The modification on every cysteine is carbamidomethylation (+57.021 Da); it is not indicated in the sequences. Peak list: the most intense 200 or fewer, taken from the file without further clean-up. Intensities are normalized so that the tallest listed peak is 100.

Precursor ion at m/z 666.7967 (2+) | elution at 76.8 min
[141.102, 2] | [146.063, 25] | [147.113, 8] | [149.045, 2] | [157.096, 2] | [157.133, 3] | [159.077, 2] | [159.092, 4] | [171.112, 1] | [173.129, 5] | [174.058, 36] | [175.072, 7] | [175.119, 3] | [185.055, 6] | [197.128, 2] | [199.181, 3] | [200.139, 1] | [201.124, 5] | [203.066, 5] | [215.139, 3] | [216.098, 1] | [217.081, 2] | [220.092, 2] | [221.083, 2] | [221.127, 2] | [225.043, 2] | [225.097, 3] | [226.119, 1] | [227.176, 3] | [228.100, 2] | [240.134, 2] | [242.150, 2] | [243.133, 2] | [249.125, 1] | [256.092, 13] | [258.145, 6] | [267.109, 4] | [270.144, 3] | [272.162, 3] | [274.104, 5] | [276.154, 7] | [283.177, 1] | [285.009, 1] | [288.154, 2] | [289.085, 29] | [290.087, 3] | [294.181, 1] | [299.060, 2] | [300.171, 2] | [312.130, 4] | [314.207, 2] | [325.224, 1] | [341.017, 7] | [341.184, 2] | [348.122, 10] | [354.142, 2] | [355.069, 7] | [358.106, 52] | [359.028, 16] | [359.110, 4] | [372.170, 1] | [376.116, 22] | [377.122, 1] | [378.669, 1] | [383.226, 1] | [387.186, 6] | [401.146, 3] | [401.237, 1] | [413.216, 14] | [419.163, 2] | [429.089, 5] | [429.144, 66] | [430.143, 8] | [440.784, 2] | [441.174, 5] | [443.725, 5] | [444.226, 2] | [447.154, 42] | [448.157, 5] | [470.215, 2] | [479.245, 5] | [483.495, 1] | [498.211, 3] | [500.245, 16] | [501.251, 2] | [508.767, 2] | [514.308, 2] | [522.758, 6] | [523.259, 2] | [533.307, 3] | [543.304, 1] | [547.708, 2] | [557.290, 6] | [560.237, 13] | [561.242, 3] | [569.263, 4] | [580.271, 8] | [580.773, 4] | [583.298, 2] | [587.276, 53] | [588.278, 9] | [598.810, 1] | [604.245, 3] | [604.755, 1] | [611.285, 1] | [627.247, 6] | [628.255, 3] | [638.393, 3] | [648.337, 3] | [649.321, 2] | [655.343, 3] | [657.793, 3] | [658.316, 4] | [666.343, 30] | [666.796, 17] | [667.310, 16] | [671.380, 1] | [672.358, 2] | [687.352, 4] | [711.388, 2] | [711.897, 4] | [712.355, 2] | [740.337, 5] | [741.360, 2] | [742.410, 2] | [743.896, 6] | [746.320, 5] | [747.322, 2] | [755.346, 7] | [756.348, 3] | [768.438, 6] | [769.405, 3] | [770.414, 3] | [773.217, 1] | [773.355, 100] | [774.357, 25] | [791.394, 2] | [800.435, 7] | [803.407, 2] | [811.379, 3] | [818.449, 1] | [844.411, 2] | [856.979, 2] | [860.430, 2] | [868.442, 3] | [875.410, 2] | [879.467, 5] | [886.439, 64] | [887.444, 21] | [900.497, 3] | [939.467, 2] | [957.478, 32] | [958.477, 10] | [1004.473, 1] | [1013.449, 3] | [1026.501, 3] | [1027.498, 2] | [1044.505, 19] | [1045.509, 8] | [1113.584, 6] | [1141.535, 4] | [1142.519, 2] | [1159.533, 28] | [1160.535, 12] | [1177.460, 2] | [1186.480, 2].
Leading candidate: (ac)-MDSALWSSHEK [confident]
Mods: acetylation on the N-terminus
Chemical formula: C57H85N15O20S
Precursor error: -2.1 ppm
Intensity explained: 75%
Bond coverage: 10 of 10
Measured neutral mass: 1331.579 Da
Order taken from the database: none
Peak annotations: y1 at 147.113, y2 at 276.154, y3 at 413.216, y4 at 500.245, y5 at 587.276, y6 at 773.355, y6(2+) at 387.186, y7 at 886.439, y7(2+) at 443.725, y8 at 957.478, y8(2+) at 479.245, y9 at 1044.505, y9(2+) at 522.758, y10 at 1159.533, y10(2+) at 580.271, b1 at 174.058, b2 at 289.085, b3 at 376.116, b4 at 447.154, b5 at 560.237, b6 at 746.320, b10 at 1186.480, y2-H2O at 258.145, y5-H2O at 569.263, y6-H2O at 755.346, y6-NH3(2+) at 378.669, y8-H2O at 939.467, y9-H2O at 1026.501, y10-H2O at 1141.535, y10-NH3 at 1142.519, b3-H2O at 358.106, b4-H2O at 429.144, a1 at 146.063, a3 at 348.122, p-H2O(2+) at 657.793, p(2+) at 666.796, internal SA at 159.077, internal SS at 175.072, internal DS-H2O at 185.055, internal DS at 203.066, internal SH at 225.097, internal DSA-H2O at 256.092, internal HE at 267.109, internal SAL at 272.162, internal DSA at 274.104, internal LW at 300.171, internal SSH at 312.130, internal SHE at 354.142, internal SSHE at 441.174, internal WSSH at 498.211, imm W at 159.092, b2 isotope at 290.087, b3-H2O isotope at 359.110, b3 isotope at 377.122, b4-H2O isotope at 430.143, y7(2+) isotope at 444.226, b4 isotope at 448.157, y4 isotope at 501.251, y9(2+) isotope at 523.259, b5 isotope at 561.242, y10(2+) isotope at 580.773, y5 isotope at 588.278, b6 isotope at 747.322, y6-H2O isotope at 756.348, y6 isotope at 774.357, y7 isotope at 887.444, y8 isotope at 958.477, y9-H2O isotope at 1027.498, y9 isotope at 1045.509, y10 isotope at 1160.535
Probably co-isolated: LSSLIILM(ox)PHHVEPLER, charge 3, m/z 667.37; its peaks: y1 at 175.119, b2 at 201.124, b3 at 288.154, b4 at 401.237, y6 at 742.410, y7 at 879.467, y9 at 1113.584

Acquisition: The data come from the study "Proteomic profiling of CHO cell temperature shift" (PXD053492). Species sampled: Cricetulus griseus. Digest: trypsin. Data were collected with HCD fragmentation on Orbitrap Eclipse.